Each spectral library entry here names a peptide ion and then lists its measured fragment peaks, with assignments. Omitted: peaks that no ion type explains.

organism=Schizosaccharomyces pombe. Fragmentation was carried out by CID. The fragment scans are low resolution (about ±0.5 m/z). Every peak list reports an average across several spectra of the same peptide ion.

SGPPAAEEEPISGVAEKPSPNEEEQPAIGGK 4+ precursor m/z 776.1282
[542.40,98] = y6+
[661.40,83] = b14++
[670.30,89] = y7+
[739.30,41] = b8+
[745.40,100] = y22+++
[855.40,39] = y16++
[891.30,59] = y17++
[911.40,48] = y9-NH3+
[917.70,43] = b19++
[1023.20,45] = b21++
[1087.90,89] = b22++
[1222.70,56] = b13+
Confidence: 0.99

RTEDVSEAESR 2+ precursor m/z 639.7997
[245.20,5] = y2-NH3+
[262.20,45] = y2+
[462.30,18] = y4+
[463.30,4] = y4+ isotope
[484.20,4] = b4-H2O+
[485.30,11] = b4-NH3+
[502.20,73] = b4+
[503.30,12] = b4+ isotope
[601.30,7] = b5+
[630.90,100] = p-H2O++
[777.40,71] = y7+
[778.30,18] = y7+ isotope
[817.30,28] = b7+
[860.40,5] = a8+
[888.30,9] = b8+
[892.50,11] = y8+
[893.60,4] = y8+ isotope
[1017.50,73] = b9+
[1018.40,26] = b9+ isotope
[1104.50,10] = b10+
[1122.60,11] = y10+
Confidence: 0.99

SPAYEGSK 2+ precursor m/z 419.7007
[147.20,6] = y1+
[157.10,12] = a2+
[185.10,17] = b2+
[217.20,11] = y2-NH3+
[234.20,5] = y2+
[238.20,8] = b3-H2O+
[256.20,13] = b3+
[291.20,12] = y3+
[376.30,89] = y7++
[391.20,5] = a4+
[401.20,46] = b4-H2O+
[410.90,100] = p-H2O++
[566.30,12] = y5-NH3+
[567.20,5] = y5-NH3+ isotope
[583.30,42] = y5+
[584.20,7] = y5+ isotope
[654.30,93] = y6+
[655.30,14] = y6+ isotope
[692.40,10] = b7+
[693.40,6] = b7+ isotope
Confidence: 0.99